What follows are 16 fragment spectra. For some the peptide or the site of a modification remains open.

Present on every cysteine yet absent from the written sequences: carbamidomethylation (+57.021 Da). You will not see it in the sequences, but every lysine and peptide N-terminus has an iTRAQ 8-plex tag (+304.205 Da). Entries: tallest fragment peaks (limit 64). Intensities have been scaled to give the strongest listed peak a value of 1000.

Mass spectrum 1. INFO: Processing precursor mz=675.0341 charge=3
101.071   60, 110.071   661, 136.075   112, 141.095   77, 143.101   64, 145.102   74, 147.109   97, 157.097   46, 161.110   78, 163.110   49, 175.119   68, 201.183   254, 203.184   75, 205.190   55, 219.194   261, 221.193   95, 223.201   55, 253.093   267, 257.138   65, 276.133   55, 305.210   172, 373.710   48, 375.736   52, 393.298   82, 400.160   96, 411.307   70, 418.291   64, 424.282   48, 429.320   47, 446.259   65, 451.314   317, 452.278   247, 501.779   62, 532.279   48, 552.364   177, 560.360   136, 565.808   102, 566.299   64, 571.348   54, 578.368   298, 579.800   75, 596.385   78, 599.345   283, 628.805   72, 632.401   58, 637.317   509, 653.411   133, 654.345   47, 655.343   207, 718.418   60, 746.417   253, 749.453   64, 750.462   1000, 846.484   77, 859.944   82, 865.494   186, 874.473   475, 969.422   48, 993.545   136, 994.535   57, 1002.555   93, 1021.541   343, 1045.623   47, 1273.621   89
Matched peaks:
451.314	y1
552.364	y2
653.411	y3
750.462	y4
375.736	y4 2+
865.494	y5
1002.555	y6
501.779	y6 2+
452.278	b1
599.345	b2
746.417	b3
874.473	b4
1021.541	b5
579.800	b6 2+
1273.621	b7
637.317	b7 2+
566.299	y7-H2O 2+
628.805	b7-NH3 2+
424.282	a1
571.348	a2
718.418	a3
846.484	a4
993.545	a5
253.093	internal-HD
276.133	internal-FQ
400.160	internal-FHD
101.071	immonium Q
110.071	immonium H
305.210	intact tag
Likeliest peptide: FFFQFHDPTTK
Posterior probability: 0.99
Elemental formula: C84[13C]14H139N21[15N]2O23
Calculated mass: 2022.0825 Da
Organism: Phaeodactylum tricornutum

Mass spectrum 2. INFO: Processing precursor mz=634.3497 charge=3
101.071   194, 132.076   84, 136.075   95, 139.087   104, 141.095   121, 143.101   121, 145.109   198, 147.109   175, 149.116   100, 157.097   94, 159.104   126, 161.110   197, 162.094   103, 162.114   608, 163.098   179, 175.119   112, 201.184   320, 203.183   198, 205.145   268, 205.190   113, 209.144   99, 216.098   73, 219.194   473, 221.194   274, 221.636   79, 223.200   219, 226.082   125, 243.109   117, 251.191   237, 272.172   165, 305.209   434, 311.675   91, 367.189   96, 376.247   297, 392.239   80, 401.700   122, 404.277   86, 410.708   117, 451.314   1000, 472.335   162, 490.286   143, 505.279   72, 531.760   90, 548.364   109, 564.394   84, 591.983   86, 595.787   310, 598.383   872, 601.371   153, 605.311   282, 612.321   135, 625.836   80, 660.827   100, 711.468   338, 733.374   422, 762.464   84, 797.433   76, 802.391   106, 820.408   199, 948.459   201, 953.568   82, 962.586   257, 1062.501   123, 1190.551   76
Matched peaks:
451.314	y1
598.383	y2
711.468	y3
953.568	y5
376.247	b1
490.286	b2
605.311	b3
733.374	b4
820.408	b5
948.459	b6
1062.501	b7
1190.551	b8
802.391	b5-H2O
101.071	immonium Q
305.209	intact tag
Likeliest peptide: ANDQSQNQLFK
Posterior probability: 0.99
Elemental formula: C68[13C]14H133N23[15N]2O26
Calculated mass: 1900.0264 Da
Organism: Phaeodactylum tricornutum

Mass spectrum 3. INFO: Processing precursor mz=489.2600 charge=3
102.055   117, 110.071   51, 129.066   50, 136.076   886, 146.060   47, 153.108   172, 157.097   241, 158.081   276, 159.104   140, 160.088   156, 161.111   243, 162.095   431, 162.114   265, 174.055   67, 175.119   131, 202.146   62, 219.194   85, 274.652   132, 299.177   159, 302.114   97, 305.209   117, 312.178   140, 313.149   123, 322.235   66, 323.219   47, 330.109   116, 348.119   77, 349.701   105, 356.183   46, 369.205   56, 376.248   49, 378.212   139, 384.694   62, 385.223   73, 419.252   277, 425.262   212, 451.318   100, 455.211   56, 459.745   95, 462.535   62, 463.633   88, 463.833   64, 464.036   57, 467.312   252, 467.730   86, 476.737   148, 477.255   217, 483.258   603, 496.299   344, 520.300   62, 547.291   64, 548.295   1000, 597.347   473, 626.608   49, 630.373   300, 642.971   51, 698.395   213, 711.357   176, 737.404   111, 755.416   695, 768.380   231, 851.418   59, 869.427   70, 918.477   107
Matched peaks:
175.119	y1
312.178	y2
425.262	y3
496.299	y4
597.347	y5
299.177	y5 2+
698.395	y6
349.701	y6 2+
755.416	y7
378.212	y7 2+
918.477	y8
459.745	y8 2+
419.252	b1
548.295	b2
711.357	b3
768.380	b4
869.427	b5
737.404	y7-H2O
369.205	y7-H2O 2+
851.418	b5-H2O
520.300	a2
483.258	precursor-H2O 3+
102.055	immonium E
110.071	immonium H
136.076	immonium Y
Likeliest peptide: NEYGTTALHR
Posterior probability: 0.99
Elemental formula: C56[13C]7H100N19[15N]O20
Calculated mass: 1464.7628 Da
Organism: Phaeodactylum tricornutum

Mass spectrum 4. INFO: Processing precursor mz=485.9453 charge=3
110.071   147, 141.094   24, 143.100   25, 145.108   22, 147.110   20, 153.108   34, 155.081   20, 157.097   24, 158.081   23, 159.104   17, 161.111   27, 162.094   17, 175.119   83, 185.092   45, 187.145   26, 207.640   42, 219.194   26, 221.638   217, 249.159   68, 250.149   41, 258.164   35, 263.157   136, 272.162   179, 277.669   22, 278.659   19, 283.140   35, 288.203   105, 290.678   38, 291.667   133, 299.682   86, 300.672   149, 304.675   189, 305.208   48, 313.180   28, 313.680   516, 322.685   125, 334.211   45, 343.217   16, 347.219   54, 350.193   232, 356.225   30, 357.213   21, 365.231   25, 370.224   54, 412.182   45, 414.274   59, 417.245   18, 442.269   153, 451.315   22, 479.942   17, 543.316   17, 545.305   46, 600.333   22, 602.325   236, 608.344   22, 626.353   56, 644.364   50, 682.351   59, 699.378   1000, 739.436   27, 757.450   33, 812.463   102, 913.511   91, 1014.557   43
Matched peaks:
175.119	y1
288.203	y2
417.245	y3
545.305	y4
602.325	y5
699.378	y6
350.193	y6 2+
812.463	y7
913.511	y8
1014.557	y9
442.269	b1
221.638	b1 2+
543.316	b2
272.162	b2 2+
644.364	b3
322.685	b3 2+
757.450	b4
682.351	y6-NH3
263.157	b2-H2O 2+
626.353	b3-H2O
313.680	b3-H2O 2+
739.436	b4-H2O
370.224	b4-H2O 2+
414.274	a1
479.942	precursor-H2O 3+
155.081	internal-PG
283.140	internal-PGQ
412.182	internal-PGQE
110.071	immonium H
Likeliest peptide: HTTLPGQELR
Posterior probability: 0.99
Elemental formula: C56[13C]7H106N19[15N]O19
Calculated mass: 1454.8148 Da
Organism: Phaeodactylum tricornutum

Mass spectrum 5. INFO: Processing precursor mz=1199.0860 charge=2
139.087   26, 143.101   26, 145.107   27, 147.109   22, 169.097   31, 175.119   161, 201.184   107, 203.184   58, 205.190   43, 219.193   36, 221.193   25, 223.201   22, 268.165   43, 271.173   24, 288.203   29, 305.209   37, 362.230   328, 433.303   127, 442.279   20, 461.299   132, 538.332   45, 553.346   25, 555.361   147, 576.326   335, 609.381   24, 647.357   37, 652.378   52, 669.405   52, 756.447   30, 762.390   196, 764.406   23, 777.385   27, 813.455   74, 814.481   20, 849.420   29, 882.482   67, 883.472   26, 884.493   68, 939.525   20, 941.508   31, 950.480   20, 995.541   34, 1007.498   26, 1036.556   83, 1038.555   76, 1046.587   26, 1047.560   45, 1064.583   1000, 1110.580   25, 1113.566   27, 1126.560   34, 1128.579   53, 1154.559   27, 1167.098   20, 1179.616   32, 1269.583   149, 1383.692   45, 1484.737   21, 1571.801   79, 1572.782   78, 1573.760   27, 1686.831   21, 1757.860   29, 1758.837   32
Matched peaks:
175.119	y1
288.203	y2
555.361	y5
669.405	y6
756.447	y7
813.455	y8
884.493	y9
1128.579	y11
362.230	b1
461.299	b2
576.326	b3
647.357	b4
762.390	b5
849.420	b6
950.480	b7
1007.498	b8
1154.559	b9
1269.583	b10
271.173	y2-NH3
538.332	y5-NH3
652.378	y6-NH3
1064.583	y11-CH4SO
1110.580	y11-H2O
1383.692	y14-CH4SO
1484.737	y15-CH4SO
433.303	a2
1126.560	a9
169.097	internal-PA
268.165	internal-PAV
305.209	intact tag
Likeliest peptide: GVDADSTGFDPM(+15.99)AGSNPAVIR
Posterior probability: 0.99
Elemental formula: C94[13C]7H161N28[15N]O36S
Calculated mass: 2396.1585 Da
Organism: Phaeodactylum tricornutum

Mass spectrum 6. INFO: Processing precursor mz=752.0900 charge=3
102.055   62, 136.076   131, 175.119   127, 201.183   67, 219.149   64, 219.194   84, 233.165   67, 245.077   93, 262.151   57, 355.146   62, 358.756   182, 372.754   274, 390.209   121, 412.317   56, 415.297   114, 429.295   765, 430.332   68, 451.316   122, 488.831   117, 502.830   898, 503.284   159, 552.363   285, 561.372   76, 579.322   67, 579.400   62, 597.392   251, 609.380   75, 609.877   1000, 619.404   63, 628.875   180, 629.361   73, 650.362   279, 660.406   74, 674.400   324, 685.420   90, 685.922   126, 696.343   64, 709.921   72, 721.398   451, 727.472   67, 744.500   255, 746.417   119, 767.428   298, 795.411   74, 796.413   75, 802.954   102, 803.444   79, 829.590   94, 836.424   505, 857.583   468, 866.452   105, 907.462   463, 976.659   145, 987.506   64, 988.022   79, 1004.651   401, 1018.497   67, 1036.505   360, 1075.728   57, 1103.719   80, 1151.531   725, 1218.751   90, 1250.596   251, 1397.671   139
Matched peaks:
175.119	y1
262.151	y2
390.209	y3
650.362	y5
721.398	y6
836.424	y7
907.462	y8
1036.505	y9
1151.531	y10
1250.596	y11
1397.671	y12
744.500	b4
372.754	b4 2+
857.583	b5
429.295	b5 2+
1004.651	b6
502.830	b6 2+
1103.719	b7
552.363	b7 2+
1218.751	b8
609.877	b8 2+
674.400	b9 2+
709.921	b10 2+
767.428	b11 2+
802.954	b12 2+
1018.497	y9-H2O
727.472	b4-NH3
829.590	a5
976.659	a6
1075.728	a7
746.417	precursor-NH3 3+
245.077	internal-DE
102.055	immonium E
Likeliest peptide: RGLLLFVDEADAFLQSR
Posterior probability: 0.99
Elemental formula: C95[13C]7H164N27[15N]O29
Calculated mass: 2253.2424 Da
Organism: Phaeodactylum tricornutum

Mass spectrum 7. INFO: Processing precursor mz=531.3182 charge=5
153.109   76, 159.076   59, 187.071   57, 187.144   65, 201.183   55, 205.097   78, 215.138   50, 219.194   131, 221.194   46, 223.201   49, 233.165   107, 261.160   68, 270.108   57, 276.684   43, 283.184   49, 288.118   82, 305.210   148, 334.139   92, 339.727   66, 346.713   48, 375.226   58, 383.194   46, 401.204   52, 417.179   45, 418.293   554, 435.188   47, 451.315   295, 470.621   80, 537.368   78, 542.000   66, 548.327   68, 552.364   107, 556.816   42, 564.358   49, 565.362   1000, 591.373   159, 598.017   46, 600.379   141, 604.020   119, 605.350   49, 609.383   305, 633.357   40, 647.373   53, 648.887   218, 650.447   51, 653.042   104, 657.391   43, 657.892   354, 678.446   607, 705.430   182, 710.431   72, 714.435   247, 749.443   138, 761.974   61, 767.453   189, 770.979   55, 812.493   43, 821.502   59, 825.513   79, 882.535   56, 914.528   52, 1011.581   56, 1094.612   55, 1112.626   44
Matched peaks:
451.315	y1
552.364	y2
276.684	y2 2+
609.383	y3
710.431	y4
767.453	y5
600.379	y6 2+
657.892	y7 2+
714.435	y8 2+
770.979	y9 2+
821.502	y10 2+
914.528	y12 2+
418.293	b1
565.362	b2
678.446	b3
825.513	b4
882.535	b5
1011.581	b6
1112.626	b7
591.373	y3-H2O
346.713	y4-H2O 2+
749.443	y5-H2O
375.226	y5-H2O 2+
648.887	y7-H2O 2+
705.430	y8-H2O 2+
761.974	y9-H2O 2+
812.493	y10-H2O 2+
1094.612	b7-H2O
537.368	a2
650.447	a3
159.076	internal-GT
187.071	internal-GE
187.144	internal-TL-CO
205.097	internal-FG
215.138	internal-TL
233.165	internal-FI-CO
261.160	internal-FI
270.108	internal-GET-H2O
288.118	internal-GET
334.139	internal-FGE
401.204	internal-GETL
435.188	internal-FGET
605.350	internal-DKG
305.210	intact tag
Likeliest peptide: LFIFGETLLDKGTGTK
Posterior probability: 0.99
Elemental formula: C102[13C]21H202N27[15N]3O33
Calculated mass: 2651.5666 Da
Organism: Phaeodactylum tricornutum

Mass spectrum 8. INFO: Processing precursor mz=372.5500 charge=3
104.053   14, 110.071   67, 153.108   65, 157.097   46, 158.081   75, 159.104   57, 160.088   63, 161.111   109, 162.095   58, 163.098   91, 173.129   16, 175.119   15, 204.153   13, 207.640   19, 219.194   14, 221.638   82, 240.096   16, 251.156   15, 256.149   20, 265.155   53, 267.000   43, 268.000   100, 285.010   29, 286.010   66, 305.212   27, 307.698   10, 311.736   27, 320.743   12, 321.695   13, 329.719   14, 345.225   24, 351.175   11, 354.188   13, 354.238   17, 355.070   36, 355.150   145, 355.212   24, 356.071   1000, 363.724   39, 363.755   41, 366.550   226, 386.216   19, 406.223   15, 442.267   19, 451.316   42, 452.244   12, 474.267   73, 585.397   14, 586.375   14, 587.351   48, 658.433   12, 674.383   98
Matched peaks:
175.119	y1
345.225	y3
474.267	y4
587.351	y5
674.383	y6
442.267	b1
221.638	b1 2+
265.155	b2 2+
321.695	b3 2+
386.216	b4 2+
256.149	b2-H2O 2+
366.550	precursor-H2O 3+
110.071	immonium H
305.212	intact tag
Likeliest peptide: HSLEVAR
Posterior probability: 0.90
Elemental formula: C41[13C]7H82N15[15N]O14
Calculated mass: 1114.6402 Da
Organism: Phaeodactylum tricornutum

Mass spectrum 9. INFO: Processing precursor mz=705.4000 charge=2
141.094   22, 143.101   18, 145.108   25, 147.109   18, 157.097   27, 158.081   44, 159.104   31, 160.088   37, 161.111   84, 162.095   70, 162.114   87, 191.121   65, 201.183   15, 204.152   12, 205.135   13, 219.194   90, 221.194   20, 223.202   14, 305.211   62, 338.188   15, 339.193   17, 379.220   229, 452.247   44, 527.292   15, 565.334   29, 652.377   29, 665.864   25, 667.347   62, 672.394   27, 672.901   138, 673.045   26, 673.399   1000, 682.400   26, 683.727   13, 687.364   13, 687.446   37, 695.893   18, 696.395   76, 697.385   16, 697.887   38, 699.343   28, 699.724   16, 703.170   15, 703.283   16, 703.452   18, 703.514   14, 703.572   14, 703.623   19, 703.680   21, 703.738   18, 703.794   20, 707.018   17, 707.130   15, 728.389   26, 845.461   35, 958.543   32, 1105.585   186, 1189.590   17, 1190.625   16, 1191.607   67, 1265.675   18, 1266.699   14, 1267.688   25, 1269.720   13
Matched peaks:
682.400	y4
845.461	y5
958.543	y6
452.247	b1
565.334	b2
728.389	b3
673.399	precursor-CH4SO 2+
696.395	precursor-H2O 2+
305.211	intact tag
Likeliest peptide: M(+15.99)LYSGSK
Posterior probability: 0.90
Elemental formula: C48[13C]14H104N14[15N]2O18S
Calculated mass: 1408.7846 Da
Organism: Phaeodactylum tricornutum

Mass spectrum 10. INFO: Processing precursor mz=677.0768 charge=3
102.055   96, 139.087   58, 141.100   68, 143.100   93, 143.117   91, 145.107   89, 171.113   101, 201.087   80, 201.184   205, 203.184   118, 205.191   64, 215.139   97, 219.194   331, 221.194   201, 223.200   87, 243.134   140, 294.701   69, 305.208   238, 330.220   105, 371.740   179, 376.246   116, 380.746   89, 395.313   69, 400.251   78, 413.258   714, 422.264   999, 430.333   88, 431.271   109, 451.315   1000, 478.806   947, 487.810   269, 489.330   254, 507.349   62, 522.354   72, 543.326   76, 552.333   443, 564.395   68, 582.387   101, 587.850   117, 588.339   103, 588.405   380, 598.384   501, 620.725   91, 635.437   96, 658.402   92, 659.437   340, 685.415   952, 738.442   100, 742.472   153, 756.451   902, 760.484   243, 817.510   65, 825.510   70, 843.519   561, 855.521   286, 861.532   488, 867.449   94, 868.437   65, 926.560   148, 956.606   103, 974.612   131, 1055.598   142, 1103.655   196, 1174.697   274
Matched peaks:
451.315	y1
598.384	y2
685.415	y3
756.451	y4
855.521	y5
926.560	y6
1055.598	y7
376.246	b1
489.330	b2
588.405	b3
659.437	b4
760.484	b5
861.532	b6
974.612	b7
1103.655	b8
1174.697	b9
738.442	y4-H2O
742.472	b5-H2O
843.519	b6-H2O
956.606	b7-H2O
143.117	internal-VA-CO
171.113	internal-VA
201.087	internal-EA
215.139	internal-TI
243.134	internal-IE
102.055	immonium E
Likeliest peptide: ALVATTIEAVASFK
Posterior probability: 0.99
Elemental formula: C79[13C]14H157N21[15N]2O26
Calculated mass: 2028.2081 Da
Organism: Phaeodactylum tricornutum

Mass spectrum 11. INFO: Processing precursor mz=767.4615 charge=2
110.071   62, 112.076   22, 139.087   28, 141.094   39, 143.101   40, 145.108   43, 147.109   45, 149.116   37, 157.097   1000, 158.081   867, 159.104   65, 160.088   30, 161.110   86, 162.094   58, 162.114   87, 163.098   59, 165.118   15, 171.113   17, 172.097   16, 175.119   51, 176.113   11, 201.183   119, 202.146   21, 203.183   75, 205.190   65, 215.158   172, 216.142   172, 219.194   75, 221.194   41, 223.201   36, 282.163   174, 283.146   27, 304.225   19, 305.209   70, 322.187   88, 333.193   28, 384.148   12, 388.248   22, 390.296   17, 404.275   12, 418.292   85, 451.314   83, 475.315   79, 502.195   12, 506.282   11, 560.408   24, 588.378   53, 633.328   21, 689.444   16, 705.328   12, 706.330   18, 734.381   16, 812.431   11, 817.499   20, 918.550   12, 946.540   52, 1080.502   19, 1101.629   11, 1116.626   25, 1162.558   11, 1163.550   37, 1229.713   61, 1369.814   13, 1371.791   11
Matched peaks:
451.314	y1
588.378	y2
1116.626	y7
418.292	b1
475.315	b2
689.444	b4
817.499	b5
946.540	b6
390.296	a1
560.408	a3
918.550	a6
110.071	immonium H
305.209	intact tag
Likeliest peptide: LGITQEHK
Posterior probability: 0.90
Elemental formula: C54[13C]14H116N18[15N]2O19
Calculated mass: 1532.9136 Da
Organism: Phaeodactylum tricornutum

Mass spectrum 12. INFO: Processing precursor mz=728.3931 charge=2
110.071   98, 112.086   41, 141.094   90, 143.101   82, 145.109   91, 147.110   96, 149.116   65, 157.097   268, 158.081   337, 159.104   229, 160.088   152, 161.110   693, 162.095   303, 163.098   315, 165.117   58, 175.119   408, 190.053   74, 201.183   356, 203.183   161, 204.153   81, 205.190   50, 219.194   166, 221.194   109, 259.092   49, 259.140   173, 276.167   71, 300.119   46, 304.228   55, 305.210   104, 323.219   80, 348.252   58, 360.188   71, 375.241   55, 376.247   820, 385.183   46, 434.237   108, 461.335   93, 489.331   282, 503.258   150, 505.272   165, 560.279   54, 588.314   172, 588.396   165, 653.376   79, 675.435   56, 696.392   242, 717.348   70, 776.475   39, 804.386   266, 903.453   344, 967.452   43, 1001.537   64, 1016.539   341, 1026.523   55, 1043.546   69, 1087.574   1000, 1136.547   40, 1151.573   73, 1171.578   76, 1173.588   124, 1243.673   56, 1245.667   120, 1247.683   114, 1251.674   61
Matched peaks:
175.119	y1
276.167	y2
434.237	y4
505.272	y5
967.452	y9
376.247	b1
489.331	b2
588.396	b3
675.435	b4
259.140	y2-NH3
360.188	y3-NH3
588.314	y6-CH4SO
717.348	y7-CH4SO
804.386	y8-CH4SO
903.453	y9-CH4SO
1016.539	y10-CH4SO
348.252	a1
461.335	a2
696.392	precursor-CH4SO 2+
112.086	immonium R-NH3
305.210	intact tag
Likeliest peptide: AIVSEM(+15.99)AGTTR
Posterior probability: 0.99
Elemental formula: C53[13C]7H106N17[15N]O21S
Calculated mass: 1454.7706 Da
Organism: Phaeodactylum tricornutum

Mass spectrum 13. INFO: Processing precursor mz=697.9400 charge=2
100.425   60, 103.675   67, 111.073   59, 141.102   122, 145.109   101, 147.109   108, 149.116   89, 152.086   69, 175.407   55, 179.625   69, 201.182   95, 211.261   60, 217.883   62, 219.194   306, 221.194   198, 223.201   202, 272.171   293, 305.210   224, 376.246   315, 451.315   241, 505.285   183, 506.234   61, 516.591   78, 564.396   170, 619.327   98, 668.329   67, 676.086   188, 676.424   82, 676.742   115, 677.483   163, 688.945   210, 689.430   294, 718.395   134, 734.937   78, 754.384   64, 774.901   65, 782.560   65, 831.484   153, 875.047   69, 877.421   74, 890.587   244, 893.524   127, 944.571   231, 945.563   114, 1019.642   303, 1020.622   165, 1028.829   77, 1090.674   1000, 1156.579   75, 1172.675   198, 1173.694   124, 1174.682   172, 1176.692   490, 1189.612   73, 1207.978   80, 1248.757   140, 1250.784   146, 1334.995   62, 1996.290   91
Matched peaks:
451.315	y1
564.396	y2
677.483	y3
890.587	y5
1019.642	y6
376.246	b1
505.285	b2
619.327	b3
718.395	b4
831.484	b5
944.571	b6
688.945	precursor-H2O 2+
689.430	precursor-NH3 2+
305.210	intact tag
Likeliest peptide: AENVILK
Posterior probability: 0.50
Competing matches: AENVLIK, probability 0.50
Mass alone cannot separate the I and L versions.

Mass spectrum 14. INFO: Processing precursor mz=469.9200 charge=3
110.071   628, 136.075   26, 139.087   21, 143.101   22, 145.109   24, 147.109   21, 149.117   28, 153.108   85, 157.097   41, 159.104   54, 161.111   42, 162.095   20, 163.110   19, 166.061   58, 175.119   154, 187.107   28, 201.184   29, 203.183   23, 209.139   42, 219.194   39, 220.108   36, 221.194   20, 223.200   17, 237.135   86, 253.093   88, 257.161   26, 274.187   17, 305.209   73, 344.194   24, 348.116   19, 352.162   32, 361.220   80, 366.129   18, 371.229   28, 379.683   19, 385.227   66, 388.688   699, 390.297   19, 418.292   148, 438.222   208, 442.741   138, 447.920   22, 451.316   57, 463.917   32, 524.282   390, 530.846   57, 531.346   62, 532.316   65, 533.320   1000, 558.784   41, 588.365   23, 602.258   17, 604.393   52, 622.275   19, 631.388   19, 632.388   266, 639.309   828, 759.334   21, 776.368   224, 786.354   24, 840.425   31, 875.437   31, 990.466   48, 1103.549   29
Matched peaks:
175.119	y1
274.187	y2
361.220	y3
524.282	y4
639.309	y5
776.368	y6
388.688	y6 2+
875.437	y7
438.222	y7 2+
990.466	y8
418.292	b1
533.320	b2
632.388	b3
385.227	b4 2+
442.741	b5 2+
257.161	y2-NH3
344.194	y3-NH3
759.334	y6-NH3
379.683	y6-H2O 2+
558.784	b7-H2O 2+
390.297	a1
604.393	a3
463.917	precursor-H2O 3+
187.107	internal-SV
209.139	internal-VH-CO
237.135	internal-VH
253.093	internal-HD
348.116	internal-DYS-H2O
352.162	internal-DVH
366.129	internal-DYS
110.071	immonium H
136.075	immonium Y
Likeliest peptide: IDVHDYSVR
Posterior probability: 0.99
Elemental formula: C55[13C]7H98N17[15N]O19
Calculated mass: 1406.7461 Da
Organism: Phaeodactylum tricornutum

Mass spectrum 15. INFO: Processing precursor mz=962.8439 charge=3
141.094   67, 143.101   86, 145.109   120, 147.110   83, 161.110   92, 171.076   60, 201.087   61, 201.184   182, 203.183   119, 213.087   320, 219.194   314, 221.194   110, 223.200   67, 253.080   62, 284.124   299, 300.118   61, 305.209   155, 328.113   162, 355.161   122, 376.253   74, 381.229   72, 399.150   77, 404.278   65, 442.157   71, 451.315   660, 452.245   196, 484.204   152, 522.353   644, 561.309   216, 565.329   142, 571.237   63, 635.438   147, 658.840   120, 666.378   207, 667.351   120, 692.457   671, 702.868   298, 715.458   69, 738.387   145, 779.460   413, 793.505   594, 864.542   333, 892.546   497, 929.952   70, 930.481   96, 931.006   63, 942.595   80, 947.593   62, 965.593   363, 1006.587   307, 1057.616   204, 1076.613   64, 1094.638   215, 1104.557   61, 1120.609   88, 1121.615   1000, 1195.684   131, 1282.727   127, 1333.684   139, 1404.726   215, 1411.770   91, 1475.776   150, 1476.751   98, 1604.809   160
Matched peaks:
451.315	y1
522.353	y2
635.438	y3
692.457	y4
793.505	y5
864.542	y6
965.593	y7
1094.638	y8
1195.684	y9
1282.727	y10
1411.770	y11
452.245	b1
565.329	b2
666.378	b3
779.460	b4
892.546	b5
1006.587	b6
1121.615	b7
1333.684	b9
1404.726	b10
1475.776	b11
1604.809	b12
1076.613	y8-H2O
715.458	b4-CH4SO
942.595	b6-CH4SO
1057.616	b7-CH4SO
201.087	internal-AE
213.087	internal-DP
284.124	internal-PDA
328.113	internal-DPD
355.161	internal-PDAA
399.150	internal-DPDA
442.157	internal-NDPD
484.204	internal-PDAAE
571.237	internal-PDAAES
305.209	intact tag
Likeliest peptide: M(+15.99)LTLLNDPDAAESTETATGLAK
Posterior probability: 0.99
Elemental formula: C109[13C]14H208N30[15N]2O44S
Calculated mass: 2885.5153 Da
Organism: Phaeodactylum tricornutum

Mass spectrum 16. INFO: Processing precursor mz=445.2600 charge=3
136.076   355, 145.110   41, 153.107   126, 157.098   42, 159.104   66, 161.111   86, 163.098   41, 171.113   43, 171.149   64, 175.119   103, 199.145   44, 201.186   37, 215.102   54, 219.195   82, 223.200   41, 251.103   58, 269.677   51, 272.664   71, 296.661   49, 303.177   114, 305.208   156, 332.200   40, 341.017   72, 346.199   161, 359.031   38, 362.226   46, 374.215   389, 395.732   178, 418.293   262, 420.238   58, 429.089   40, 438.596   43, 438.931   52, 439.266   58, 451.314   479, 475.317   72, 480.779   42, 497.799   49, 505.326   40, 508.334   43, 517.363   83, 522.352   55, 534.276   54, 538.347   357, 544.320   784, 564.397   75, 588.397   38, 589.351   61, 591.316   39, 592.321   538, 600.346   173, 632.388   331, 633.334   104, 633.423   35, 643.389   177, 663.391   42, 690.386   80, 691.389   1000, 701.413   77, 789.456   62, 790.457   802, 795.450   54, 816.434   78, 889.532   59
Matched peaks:
175.119	y1
303.177	y3
374.215	y4
544.320	y6
272.664	y6 2+
643.389	y7
592.321	b3
691.389	b4
790.457	b5
889.532	b6
420.238	y9-H2O 2+
171.113	internal-VA
171.149	internal-VV-CO
199.145	internal-VV
215.102	internal-DV
Likeliest peptide: TADVVVAAAGR
Posterior probability: 0.99
Elemental formula: C50[13C]7H100N17[15N]O18
Calculated mass: 1332.7668 Da
Organism: Phaeodactylum tricornutum

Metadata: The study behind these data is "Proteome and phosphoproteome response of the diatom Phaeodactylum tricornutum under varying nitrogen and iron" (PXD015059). The sample was prepared from Phaeodactylum tricornutum. Digestion enzyme: trypsin. The mass spectrometer was LTQ Orbitrap Velos.